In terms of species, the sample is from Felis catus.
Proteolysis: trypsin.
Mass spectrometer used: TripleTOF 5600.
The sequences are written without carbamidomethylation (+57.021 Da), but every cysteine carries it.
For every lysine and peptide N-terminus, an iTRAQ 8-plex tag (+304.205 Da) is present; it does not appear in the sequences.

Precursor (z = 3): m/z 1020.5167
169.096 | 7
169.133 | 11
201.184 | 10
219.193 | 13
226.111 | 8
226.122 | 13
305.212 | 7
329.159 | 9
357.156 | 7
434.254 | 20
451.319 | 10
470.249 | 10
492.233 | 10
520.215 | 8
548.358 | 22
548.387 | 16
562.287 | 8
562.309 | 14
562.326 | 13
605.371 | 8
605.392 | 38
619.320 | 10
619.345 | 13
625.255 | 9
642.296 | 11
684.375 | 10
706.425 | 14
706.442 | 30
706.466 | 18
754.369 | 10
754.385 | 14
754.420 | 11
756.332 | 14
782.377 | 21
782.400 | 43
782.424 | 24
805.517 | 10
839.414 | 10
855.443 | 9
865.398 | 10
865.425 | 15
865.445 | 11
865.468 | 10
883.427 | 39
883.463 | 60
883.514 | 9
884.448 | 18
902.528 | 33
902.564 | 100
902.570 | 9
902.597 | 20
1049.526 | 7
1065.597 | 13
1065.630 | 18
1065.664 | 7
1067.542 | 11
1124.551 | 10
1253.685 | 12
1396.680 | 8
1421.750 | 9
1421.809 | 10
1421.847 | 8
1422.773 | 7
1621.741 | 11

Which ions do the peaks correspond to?
y1+	451.319
y3+	605.392
y4+	706.442
y5+	805.517
y6+	902.564
y7+	1065.630
y9+	1253.685
y11+	1421.750
b1+	434.254
b2+	562.309
b3+	619.345
b4+	782.400
b5+	883.463
b7+	1067.542
b8+	1124.551
b11+	1396.680
b5-H2O+	865.445
b7-H2O+	1049.526
b13-NH3+	1621.741
int PA	169.096
cleaved tag	305.212

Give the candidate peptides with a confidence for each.
EQGYTPSGTGNQNPAGMYPVTGPK 0.99